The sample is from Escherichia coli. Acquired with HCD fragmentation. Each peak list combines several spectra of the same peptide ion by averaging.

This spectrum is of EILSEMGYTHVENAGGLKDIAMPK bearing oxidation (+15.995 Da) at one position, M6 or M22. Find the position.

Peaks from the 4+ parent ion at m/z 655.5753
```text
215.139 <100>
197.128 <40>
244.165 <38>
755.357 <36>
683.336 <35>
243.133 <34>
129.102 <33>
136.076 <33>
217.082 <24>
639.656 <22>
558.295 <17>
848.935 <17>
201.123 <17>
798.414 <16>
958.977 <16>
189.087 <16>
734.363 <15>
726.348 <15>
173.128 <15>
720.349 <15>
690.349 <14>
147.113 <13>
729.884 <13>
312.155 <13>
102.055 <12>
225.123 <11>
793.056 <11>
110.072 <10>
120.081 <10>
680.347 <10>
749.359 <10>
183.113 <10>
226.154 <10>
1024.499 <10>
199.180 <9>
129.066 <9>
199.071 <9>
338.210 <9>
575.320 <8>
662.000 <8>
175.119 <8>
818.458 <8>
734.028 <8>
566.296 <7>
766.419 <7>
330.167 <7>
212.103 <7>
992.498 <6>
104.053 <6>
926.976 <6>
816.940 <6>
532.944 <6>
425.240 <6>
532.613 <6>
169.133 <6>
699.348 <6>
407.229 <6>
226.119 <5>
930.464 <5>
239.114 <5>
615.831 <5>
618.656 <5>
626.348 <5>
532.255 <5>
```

The ions y18³⁺ at 639.656, y15²⁺ at 798.414 and y16²⁺ at 848.935 fit M22 and not M6. Answer: M22 (EILSEMGYTHVENAGGLKDIAM(ox)PK).

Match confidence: high, 99%
Assigned peaks:
  147.113 y1
  244.165 y2
  575.320 y5
  690.349 y6
  615.831 y12²⁺
  680.347 y13²⁺
  729.884 y14²⁺
  798.414 y15²⁺
  532.613 y15³⁺
  848.935 y16²⁺
  566.296 y16³⁺
  930.464 y17²⁺
  958.977 y18²⁺
  639.656 y18³⁺
  683.336 y19³⁺
  726.348 y20³⁺
  755.357 y21³⁺
  793.056 y22³⁺
  243.133 b2
  129.102 y1-H2O
  226.154 y2-H2O
  558.295 y5-NH3
  626.348 y6-CH4SO
  766.419 y15-CH4SO²⁺
  816.940 y16-CH4SO²⁺
  926.976 y18-CH4SO²⁺
  225.123 b2-H2O
  338.210 b3-H2O
  425.240 b4-H2O
  102.055 a1
  215.139 a2
  129.066 internal AG
  173.128 internal LS-CO
  183.113 internal LS-H2O
  189.087 internal SE-CO
  199.071 internal SE-H2O
  201.123 internal LS
  217.082 internal SE
  239.114 internal TH
  312.155 internal LSE-H2O
  330.167 internal LSE
  104.053 imm(M)
  110.072 imm(H)
  136.076 imm(Y)
  532.944 y15³⁺ iso1